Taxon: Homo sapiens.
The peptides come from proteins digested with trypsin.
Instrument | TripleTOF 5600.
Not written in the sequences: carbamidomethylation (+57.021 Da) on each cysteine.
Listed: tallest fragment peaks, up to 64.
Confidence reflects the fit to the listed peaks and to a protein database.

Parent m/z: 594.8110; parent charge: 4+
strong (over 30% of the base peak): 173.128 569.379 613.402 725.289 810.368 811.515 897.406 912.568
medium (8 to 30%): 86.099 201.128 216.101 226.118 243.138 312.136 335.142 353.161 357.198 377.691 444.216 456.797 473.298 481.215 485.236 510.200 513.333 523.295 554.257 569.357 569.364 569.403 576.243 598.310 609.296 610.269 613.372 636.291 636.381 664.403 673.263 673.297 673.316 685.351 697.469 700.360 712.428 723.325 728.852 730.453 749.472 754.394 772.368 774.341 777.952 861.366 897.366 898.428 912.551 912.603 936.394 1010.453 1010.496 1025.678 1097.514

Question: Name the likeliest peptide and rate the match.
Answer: SQHQEDPNNTSLLTNKPALLR
Chance of being right: 0.99

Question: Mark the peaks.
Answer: {"725.289": "b6", "569.379": "y5", "811.515": "y7", "912.568": "y8", "216.101": "b2", "353.161": "b3", "576.243": "b10 2+", "712.428": "y13-NH3 2+", "86.099": "L/I immonium", "697.469": "y6", "777.952": "y14 2+", "936.394": "b8", "510.200": "internal HQED", "513.333": "y9 2+", "610.269": "b5", "481.215": "b4", "335.142": "b3-H2O"}

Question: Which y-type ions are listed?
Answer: y5, y6, y7, y8, y9 and y14.

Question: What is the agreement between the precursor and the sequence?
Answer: The computed m/z is 594.8121; the error is therefore -1.9 ppm.

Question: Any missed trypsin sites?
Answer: None present.